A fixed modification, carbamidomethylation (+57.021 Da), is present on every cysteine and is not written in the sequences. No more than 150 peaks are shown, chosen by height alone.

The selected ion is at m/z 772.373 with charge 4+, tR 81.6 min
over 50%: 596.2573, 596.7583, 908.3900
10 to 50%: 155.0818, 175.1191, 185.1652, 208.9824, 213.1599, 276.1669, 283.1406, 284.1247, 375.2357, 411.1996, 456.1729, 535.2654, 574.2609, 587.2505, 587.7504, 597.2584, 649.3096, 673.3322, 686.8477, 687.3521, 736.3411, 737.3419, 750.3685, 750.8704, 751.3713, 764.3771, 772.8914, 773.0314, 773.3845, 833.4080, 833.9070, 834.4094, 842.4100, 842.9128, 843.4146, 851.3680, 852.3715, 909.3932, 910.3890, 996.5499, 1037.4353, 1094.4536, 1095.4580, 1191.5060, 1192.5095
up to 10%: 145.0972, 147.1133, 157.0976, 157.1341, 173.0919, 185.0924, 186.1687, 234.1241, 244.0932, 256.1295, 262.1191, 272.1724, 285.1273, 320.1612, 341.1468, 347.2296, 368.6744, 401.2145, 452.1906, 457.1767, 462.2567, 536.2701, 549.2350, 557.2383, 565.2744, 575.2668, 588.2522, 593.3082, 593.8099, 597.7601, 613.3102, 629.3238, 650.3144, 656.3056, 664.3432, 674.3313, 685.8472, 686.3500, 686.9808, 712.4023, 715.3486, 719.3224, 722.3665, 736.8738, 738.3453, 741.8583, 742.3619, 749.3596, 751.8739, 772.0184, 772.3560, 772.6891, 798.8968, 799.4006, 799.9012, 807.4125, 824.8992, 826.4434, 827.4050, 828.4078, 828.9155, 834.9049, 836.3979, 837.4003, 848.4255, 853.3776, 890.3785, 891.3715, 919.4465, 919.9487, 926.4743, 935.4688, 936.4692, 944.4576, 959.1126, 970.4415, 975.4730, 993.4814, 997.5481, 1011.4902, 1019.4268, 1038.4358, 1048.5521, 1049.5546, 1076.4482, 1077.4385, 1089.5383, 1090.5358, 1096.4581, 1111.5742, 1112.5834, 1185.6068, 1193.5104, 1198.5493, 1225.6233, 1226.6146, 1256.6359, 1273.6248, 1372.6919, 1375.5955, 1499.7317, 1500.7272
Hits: {"VLPGQQYVYVLHANEPSPGEGDSNCVTR": "99%"}
Modified residues: only the fixed ones; Elemental formula: C133H204N38O45S; Theoretical neutral mass: 3085.4563 Da; Matched intensity: 51%; Source protein: Ceruloplasmin (Cp, Q61147); Residues: 149-176; Observed mass: 3085.463 Da; Residues the ladder does not order: V1-L2, P3-Y9, L11-E15, P16-S17
Peak assignments:
155.0818: internal PG
157.0976: internal PS-CO
175.1191: y_1
185.0924: internal PS
185.1652: a_2
186.1687: a_2+i
213.1599: b_2
244.0932: internal NE
276.1669: y_2
283.1406: internal PGQ
284.1247: internal PGE
285.1273: internal PGE+i
341.1468: internal NEP
368.6744: y_6(2+)
375.2357: y_3
411.1996: internal PGQQ
452.1906: internal HANE
456.1729: internal PGEGD
457.1767: internal PGEGD+i
535.2654: y_4
536.2701: y_4+i
574.2609: internal PGQQY
575.2668: internal PGQQY+i
587.2505: y_11-H2O(2+)
587.7504: y_11-H2O(2+)+i
588.2522: y_11-H2O(2+)+2i
596.2573: y_11(2+)
596.7583: y_11(2+)+i
597.2584: y_11(2+)+2i
597.7601: y_11(2+)+3i
649.3096: y_5
650.3144: y_5+i
673.3322: internal PGQQYV
674.3313: internal PGQQYV+i
736.3411: y_6
737.3419: y_6+i
738.3453: y_6+2i
851.3680: y_7
852.3715: y_7+i
853.3776: y_7+2i
890.3785: y_8-H2O
908.3900: y_8
909.3932: y_8+i
910.3890: y_8+2i
970.4415: y_18(2+)
1019.4268: y_9-H2O
1037.4353: y_9
1038.4358: y_9+i
1048.5521: b_9
1049.5546: b_9+i
1076.4482: y_10-H2O
1094.4536: y_10
1095.4580: y_10+i
1096.4581: y_10+2i
1191.5060: y_11
1192.5095: y_11+i
1193.5104: y_11+2i
1375.5955: y_13

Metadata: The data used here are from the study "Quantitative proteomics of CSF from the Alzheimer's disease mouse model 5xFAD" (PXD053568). The sample material stems from Mus musculus. Sample details: material: cerebrospinal fluid. Proteolytic enzyme: trypsin. Fragment spectra were generated by HCD and measured on Q Exactive HF.